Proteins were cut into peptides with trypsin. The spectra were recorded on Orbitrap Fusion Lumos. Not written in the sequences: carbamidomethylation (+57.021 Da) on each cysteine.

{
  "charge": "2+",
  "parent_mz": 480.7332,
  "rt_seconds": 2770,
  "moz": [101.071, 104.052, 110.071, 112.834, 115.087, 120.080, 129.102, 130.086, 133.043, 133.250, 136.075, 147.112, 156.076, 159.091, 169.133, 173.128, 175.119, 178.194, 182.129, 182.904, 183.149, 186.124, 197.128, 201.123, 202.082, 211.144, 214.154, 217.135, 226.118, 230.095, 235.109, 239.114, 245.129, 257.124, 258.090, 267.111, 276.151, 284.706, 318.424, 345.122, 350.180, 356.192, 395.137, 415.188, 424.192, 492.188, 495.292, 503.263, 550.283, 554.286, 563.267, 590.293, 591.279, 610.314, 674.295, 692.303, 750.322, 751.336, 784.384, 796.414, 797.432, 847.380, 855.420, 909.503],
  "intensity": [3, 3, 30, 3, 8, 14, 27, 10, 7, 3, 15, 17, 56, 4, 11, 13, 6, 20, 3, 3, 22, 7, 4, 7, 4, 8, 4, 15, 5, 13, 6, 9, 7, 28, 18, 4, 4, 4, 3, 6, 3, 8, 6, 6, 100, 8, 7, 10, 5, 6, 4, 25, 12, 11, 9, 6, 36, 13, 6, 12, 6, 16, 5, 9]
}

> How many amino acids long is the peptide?
8 residues in total.

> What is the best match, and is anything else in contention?
LPCSFVTH, 99%

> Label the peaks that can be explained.
110.071 = imm H; 120.080 = imm F; 133.043 = imm C(cam); 156.076 = y1; 173.128 = int(VT-CO); 183.149 = a2; 201.123 = int(VT); 211.144 = b2; 230.095 = int(PC-CO); 235.109 = int(SF); 239.114 = y2-H2O; 257.124 = y2; 258.090 = int(PC); 345.122 = int(PCS); 356.192 = y3; 395.137 = int(CSF); 415.188 = y7-H2O^2; 424.192 = y7^2; 492.188 = int(PCSF); 503.263 = y4; 590.293 = y5; 692.303 = int(PCSFVT); 750.322 = y6; 847.380 = y7

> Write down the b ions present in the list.
b2.

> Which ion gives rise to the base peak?
At m/z 424.192 the ion is y7^2, which denotes the last 7 residues (PCSFVTH), charge 2+.

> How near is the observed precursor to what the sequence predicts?
theoretical_mz=480.7340; error=-1.7 ppm.